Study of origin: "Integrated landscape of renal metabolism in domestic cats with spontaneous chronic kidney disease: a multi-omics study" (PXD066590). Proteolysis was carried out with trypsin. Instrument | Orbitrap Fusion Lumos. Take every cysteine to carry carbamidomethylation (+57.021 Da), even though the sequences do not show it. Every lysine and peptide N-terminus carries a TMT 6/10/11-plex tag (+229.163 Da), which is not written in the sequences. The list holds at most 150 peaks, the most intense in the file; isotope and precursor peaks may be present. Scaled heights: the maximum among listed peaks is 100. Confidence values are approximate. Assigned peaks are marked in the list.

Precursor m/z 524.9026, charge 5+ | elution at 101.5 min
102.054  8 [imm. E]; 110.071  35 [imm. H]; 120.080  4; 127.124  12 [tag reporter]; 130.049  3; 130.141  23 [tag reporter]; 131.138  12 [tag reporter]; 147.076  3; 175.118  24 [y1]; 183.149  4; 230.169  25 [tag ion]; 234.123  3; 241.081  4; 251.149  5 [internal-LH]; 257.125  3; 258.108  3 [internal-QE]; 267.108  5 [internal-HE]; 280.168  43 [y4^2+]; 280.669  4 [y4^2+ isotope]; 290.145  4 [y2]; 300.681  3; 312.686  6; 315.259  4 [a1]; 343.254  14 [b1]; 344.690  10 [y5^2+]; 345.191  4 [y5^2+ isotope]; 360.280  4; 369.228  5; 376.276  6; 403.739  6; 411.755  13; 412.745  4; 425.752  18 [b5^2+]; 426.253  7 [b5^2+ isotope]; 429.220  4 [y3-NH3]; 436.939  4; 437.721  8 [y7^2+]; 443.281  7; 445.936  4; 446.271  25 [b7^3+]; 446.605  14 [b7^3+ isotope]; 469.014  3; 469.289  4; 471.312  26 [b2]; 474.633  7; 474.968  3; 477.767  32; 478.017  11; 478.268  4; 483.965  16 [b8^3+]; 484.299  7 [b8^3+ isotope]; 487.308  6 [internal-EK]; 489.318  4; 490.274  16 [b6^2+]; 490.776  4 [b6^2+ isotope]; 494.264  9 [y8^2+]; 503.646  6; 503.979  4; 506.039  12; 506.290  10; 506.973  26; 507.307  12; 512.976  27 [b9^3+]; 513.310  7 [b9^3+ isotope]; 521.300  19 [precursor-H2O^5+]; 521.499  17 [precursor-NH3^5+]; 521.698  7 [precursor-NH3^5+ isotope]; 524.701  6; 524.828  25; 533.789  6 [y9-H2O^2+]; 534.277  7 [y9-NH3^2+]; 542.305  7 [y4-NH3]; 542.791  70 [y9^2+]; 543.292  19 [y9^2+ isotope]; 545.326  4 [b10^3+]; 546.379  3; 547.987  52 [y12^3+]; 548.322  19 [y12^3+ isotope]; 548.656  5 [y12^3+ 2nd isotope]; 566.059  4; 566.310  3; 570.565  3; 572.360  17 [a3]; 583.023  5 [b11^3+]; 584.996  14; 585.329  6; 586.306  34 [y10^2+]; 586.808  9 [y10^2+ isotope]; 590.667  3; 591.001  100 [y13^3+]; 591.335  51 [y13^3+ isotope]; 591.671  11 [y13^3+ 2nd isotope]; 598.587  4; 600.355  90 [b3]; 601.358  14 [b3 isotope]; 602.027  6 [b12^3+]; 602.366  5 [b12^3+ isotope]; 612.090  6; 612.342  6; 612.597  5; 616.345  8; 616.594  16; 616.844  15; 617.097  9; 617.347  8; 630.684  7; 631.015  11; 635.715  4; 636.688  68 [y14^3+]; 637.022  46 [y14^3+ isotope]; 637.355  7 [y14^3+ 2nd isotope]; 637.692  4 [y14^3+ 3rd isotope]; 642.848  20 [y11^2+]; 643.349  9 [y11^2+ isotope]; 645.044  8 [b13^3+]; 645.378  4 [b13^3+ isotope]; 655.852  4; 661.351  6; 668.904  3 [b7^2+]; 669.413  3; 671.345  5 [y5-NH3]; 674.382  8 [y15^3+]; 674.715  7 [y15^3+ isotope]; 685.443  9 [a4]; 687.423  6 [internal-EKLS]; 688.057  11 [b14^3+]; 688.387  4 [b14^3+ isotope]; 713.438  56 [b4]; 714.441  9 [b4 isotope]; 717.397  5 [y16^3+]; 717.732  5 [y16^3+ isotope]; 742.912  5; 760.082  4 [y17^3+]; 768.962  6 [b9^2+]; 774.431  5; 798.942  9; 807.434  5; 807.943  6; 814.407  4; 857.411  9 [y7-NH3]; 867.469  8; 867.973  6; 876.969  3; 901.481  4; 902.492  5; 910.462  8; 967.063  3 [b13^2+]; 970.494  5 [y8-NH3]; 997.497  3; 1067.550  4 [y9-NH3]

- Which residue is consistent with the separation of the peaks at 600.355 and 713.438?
  Delta = 113.083; match: leucine or isoleucine (L/I) (residue mass 113.084).

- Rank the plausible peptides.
  LQELHEKLSPLGEELRDR
Confidence in the match: 0.99

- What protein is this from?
  Apolipoprotein A-I (APOA1, A0ABI7YH13), residues 207 to 224.

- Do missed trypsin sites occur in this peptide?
  2 (after K7 and R16).

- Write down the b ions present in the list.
  b1, b2, b3, b4, b5, b6, b7, b8, b9, b10, b11, b12, b13 and b14.